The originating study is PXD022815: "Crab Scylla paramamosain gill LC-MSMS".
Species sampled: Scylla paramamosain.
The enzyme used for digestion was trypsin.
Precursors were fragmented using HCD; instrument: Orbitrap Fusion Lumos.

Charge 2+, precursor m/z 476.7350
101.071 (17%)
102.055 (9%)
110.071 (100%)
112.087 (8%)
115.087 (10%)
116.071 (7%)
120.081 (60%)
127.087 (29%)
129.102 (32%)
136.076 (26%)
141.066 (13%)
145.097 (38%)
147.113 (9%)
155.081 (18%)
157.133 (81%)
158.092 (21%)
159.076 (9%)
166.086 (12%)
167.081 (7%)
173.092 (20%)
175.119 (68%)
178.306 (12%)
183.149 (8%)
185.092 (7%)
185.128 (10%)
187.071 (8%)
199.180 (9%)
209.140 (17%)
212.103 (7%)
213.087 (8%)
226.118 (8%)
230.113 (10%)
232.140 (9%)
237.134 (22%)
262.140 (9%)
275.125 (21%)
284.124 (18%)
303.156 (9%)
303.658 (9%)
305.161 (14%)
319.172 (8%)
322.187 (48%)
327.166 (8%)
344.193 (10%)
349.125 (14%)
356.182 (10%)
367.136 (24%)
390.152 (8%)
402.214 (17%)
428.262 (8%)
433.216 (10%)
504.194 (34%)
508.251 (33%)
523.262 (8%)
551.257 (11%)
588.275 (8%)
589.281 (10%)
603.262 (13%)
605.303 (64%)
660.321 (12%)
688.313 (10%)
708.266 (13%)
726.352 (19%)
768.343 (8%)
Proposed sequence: unidentified